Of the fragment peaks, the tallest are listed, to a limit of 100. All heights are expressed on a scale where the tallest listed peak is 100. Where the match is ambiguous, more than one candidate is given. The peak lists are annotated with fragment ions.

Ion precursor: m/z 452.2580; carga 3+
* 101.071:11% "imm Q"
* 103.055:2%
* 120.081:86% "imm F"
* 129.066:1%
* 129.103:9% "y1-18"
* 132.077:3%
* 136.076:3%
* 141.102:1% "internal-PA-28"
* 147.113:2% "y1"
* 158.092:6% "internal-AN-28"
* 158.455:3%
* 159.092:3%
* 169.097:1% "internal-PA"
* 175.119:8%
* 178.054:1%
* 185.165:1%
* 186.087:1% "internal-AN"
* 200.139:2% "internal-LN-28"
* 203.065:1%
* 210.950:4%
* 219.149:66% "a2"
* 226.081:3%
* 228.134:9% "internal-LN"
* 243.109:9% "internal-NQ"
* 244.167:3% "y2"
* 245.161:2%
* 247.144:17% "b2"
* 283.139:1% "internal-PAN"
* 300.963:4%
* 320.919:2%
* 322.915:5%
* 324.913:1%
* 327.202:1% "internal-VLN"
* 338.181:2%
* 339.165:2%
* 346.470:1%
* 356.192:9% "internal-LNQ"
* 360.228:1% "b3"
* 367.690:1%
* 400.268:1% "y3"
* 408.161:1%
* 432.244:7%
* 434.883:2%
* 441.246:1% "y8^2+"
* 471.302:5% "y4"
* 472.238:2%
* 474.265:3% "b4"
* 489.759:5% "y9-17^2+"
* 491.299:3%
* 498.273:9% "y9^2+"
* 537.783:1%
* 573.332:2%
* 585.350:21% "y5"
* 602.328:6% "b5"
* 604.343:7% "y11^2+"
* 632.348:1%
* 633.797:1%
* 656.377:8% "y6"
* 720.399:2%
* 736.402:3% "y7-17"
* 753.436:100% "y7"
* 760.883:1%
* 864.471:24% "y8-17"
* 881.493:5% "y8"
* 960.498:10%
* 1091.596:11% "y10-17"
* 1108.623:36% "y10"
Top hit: FVLNQPANARPK
Confidence: firm, 99%
Modifications: none
Chemical formula: C61H99N19O16
Matched intensity: 84%
Backbone bonds with an ion: 11 of 11
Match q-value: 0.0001
Taxon: Escherichia coli
Neutral mass: 1353.752 Da

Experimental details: Organism of origin: Escherichia coli. Sample details: strain: chi1488 (minicell-producing); material: minicells (cell poles); extract: anti-GFP pull-down of MS2-GFP-bound RNA, on-bead tryptic digest. Digestion: trypsin. MS/MS acquired on Q Exactive Plus. Where isotope peaks gave a fragment's charge, it was converted to its singly charged m/z.